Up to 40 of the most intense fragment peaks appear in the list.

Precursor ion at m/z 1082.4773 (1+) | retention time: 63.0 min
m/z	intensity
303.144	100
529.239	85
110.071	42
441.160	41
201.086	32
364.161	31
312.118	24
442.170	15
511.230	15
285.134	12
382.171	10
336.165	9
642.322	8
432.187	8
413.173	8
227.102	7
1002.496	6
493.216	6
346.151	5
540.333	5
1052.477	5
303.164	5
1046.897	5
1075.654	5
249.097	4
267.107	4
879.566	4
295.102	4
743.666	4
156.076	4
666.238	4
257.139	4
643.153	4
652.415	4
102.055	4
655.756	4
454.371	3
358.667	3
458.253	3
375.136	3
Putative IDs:
* [Gln->pyro-Glu]-QEAEIPEHF - near certain
Chemical formula: C49H67N11O17
Mass error: -1.5 ppm
Explained intensity: 77%
Cleavages seen: 5 of 8
Protein: Echinoderm microtubule-associated protein-like 3 (EML3, Q32P44)
Residues: 549-557
Species: Homo sapiens
Residues whose order the peaks leave open: Q1-A3, H8-F9
Marked peaks:
  303.14 y2
  432.19 y3
  529.24 y4
  642.32 y5
  312.12 b3
  441.16 b4
  285.13 y2-H2O
  511.23 y4-H2O
  201.09 int. EA
  227.10 int. PE
  249.10 int. EH-H2O
  267.11 int. EH
  346.15 int. PEH-H2O
  364.16 int. PEH
  102.06 imm E
  110.07 imm H

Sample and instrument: The biological material was derived from Homo sapiens. The study asks whether proteasome-catalyzed peptide cis-splicing generates HLA class I-bound HIV-1 epitopes on infected cells. HLA-I peptides were immunoprecipitated from HIV-1-infected and uninfected human cell lines (C8166 T cells and CD4.221 single HLA allele transfectants) and sequenced de novo by LC-MS/MS to find spliced viral peptides. Sample conditions: strain: C8166; material: T cell line cells; treatment: HIV-1 IIIB infection; extract: HLA class I-bound peptides (W6/32 immunoprecipitation). Was there a digestion step? No, the peptides were measured without protease treatment. Acquired on Orbitrap Fusion Lumos.